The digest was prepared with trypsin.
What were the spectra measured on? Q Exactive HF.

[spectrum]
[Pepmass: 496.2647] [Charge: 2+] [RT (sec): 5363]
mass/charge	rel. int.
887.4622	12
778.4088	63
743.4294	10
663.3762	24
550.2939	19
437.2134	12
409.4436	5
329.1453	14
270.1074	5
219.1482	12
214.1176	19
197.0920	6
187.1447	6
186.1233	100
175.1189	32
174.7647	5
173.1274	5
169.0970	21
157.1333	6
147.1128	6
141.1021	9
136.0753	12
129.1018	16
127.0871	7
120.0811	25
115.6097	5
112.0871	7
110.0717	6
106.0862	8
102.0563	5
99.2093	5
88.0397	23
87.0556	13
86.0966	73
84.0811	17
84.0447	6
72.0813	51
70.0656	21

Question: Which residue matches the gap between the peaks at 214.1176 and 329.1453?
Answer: Difference 115.0277, in line with aspartate (D) (residue mass 115.0269).

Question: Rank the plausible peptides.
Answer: NVDLIFDR [secure, 99%]

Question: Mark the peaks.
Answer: V immonium (72.0813), L/I immonium (86.0966), a1 (87.0556), D immonium (88.0397), R-NH3 immonium (112.0871), F immonium (120.0811), y1 (175.1189), a2 (186.1233), b2-NH3 (197.0920), b2 (214.1176), b3 (329.1453), y3 (437.2134), y4 (550.2939), y5 (663.3762), y6 (778.4088)

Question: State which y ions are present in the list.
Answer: y1, y3, y4, y5 and y6.